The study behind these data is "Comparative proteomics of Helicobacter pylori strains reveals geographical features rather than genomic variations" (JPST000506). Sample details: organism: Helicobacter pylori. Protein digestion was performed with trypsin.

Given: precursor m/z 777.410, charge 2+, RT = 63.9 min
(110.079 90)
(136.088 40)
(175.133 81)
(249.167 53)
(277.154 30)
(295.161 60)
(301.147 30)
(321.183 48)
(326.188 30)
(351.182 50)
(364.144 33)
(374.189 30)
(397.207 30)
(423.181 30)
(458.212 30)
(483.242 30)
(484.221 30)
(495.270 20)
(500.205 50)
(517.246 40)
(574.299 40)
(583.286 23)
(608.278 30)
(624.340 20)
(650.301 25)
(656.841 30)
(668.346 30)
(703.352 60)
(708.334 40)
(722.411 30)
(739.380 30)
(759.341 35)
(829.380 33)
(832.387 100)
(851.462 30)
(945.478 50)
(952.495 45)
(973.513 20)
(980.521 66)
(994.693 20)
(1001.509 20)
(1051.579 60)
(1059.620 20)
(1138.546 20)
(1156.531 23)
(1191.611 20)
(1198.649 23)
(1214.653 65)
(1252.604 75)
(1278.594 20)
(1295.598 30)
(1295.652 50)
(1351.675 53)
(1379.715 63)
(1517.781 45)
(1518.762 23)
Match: IQPNRIEEVYHR (high)
Elemental formula: C68H108N22O20
Calculated monoisotopic mass: 1552.8110 Da
Share of listed intensity explained: 24%
Backbone bonds with an ion: 6 of 11
Order not shown by the fragments: I1-Q2, P3-R5, V9-H11
Ions assigned:
458.212 y(3)-17
574.299 y(4)
656.841 y(10)(2+)
703.352 y(5)
832.387 y(6)
851.462 b(7)
945.478 y(7)
980.521 b(8)
1295.652 y(10)-17
1379.715 b(11)